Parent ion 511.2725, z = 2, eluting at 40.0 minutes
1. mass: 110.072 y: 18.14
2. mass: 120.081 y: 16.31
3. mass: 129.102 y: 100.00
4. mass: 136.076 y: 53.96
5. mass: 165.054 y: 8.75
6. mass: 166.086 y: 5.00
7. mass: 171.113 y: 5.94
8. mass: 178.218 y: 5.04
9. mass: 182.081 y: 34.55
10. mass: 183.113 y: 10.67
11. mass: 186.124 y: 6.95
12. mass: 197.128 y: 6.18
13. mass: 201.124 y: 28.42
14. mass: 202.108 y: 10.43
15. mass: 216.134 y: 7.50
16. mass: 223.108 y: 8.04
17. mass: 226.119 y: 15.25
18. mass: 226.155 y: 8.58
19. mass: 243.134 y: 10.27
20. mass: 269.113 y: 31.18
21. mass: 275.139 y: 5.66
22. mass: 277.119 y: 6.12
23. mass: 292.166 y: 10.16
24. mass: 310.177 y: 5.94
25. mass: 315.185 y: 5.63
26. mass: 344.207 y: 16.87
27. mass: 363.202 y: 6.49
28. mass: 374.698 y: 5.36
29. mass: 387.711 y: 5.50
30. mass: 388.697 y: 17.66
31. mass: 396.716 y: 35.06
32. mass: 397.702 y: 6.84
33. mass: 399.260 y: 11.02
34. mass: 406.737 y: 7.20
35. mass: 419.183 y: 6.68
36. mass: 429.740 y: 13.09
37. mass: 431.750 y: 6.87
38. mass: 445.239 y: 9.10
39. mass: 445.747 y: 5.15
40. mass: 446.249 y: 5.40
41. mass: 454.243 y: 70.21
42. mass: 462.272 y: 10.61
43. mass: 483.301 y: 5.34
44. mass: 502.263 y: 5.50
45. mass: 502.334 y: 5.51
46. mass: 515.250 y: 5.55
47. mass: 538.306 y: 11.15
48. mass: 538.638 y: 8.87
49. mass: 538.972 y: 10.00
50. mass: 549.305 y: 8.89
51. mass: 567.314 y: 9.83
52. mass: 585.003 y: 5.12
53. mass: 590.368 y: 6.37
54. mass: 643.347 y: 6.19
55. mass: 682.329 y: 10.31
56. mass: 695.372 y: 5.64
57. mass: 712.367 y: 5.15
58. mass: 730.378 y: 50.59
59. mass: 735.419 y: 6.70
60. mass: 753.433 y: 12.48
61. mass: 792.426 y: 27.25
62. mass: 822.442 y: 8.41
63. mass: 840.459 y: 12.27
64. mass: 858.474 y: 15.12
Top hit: YKSKFVSY [firm]
Calculated monoisotopic mass: 1020.5280 Da; Intensity explained: 33%; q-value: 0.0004; Residues whose order the peaks leave open: F5-V6
Fragment matches:
m/z 182.081: y1
m/z 269.113: y2
m/z 515.250: y4
m/z 643.347: y5
m/z 730.378: y6
m/z 858.474: y7
m/z 429.740: y7++
m/z 292.166: b2
m/z 753.433: b6
m/z 840.459: b7
m/z 712.367: y6-H2O
m/z 275.139: b2-NH3
m/z 735.419: b6-H2O
m/z 502.263: precursor-H2O++
m/z 363.202: internal-SKF
m/z 462.272: internal-SKFV
m/z 120.081: immonium F
m/z 136.076: immonium Y

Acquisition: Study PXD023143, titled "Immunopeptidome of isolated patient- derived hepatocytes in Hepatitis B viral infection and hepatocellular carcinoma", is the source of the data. Organism: Homo sapiens. HLA-I immunoprecipitation from isolated hepatocytes; peptides eluted with 0.15% TFA, 10 kDa filtered, C18/HLB desalted; nanoLC (50 cm C18, 2 h gradient) on Orbitrap Fusion Lumos, positive mode, DDA with HCD fragmentation. Experimental condition: extract: HLA-I bound peptides (immunoprecipitation). Prep note: protease digestion skipped. Which instrument and fragmentation? Orbitrap Fusion Lumos and HCD.